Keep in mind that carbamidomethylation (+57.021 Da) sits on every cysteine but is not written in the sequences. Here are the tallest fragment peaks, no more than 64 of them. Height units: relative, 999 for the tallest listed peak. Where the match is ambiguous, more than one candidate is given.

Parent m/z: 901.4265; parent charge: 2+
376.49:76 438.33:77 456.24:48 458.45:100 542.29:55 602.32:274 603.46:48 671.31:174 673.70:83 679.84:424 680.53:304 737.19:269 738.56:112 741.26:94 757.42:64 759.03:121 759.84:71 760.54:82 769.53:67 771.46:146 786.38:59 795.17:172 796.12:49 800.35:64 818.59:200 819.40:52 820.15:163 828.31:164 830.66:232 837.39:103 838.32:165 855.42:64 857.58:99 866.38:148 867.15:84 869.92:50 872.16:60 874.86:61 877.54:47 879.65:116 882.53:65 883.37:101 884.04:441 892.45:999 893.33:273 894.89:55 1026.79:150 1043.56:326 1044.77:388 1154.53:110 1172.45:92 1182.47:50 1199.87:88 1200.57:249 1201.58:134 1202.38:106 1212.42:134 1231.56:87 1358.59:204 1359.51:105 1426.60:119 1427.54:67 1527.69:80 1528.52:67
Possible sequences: {"AAADDGEEPKSEPETKK": "firm, 99%"}
Chemical formula: C74H120N20O32; Intensity explained: 51%; Bonds covered: 8 of 16; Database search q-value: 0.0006; Protein: DNA repair nuclease/redox regulator APEX1 (Apex1, P28352); Location: 8-24; Organism: Mus musculus; Precursor neutral mass: 1800.838 Da
Interpreted peaks: 892.45 is parent-H2O^2+, 679.84 is y12^2+, 1043.56 is y9, 602.32 is y5, 1200.57 is b12, 830.66 is y15^2+, 1358.59 is y12, 818.59 is y7, 795.17 is y14^2+, 838.32 is b9-H2O, 828.31 is a9 or b16^2+, 1201.58 is b12 M+1, 759.03 is b8, 1426.60 is b14, 1154.53 is y10-H2O, 1359.51 is y12 M+1, 741.26 is b8-H2O, 1172.45 is y10 or a12, 1527.69 is b15, 376.49 is y3, 759.84 is b8 M+1, 1528.52 is b15 M+1, 1427.54 is b14 M+1, 800.35 is y7-H2O, 819.40 is y7 M+1, 1182.47 is b12-H2O, 603.46 is y5 M+1

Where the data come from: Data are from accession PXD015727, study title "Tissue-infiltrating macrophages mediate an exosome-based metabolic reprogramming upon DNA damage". Species: Mus musculus. The sample: run type: fraction series; material: bone marrow-derived macrophage conditioned medium; medium: serum-free medium; time: 24 hours culture; extract: SDS-PAGE gel slices, in-gel trypsin digest. The digest was prepared with trypsin. Which instrument? LTQ Orbitrap. Fragment masses are of low resolution, good to about 0.5 m/z.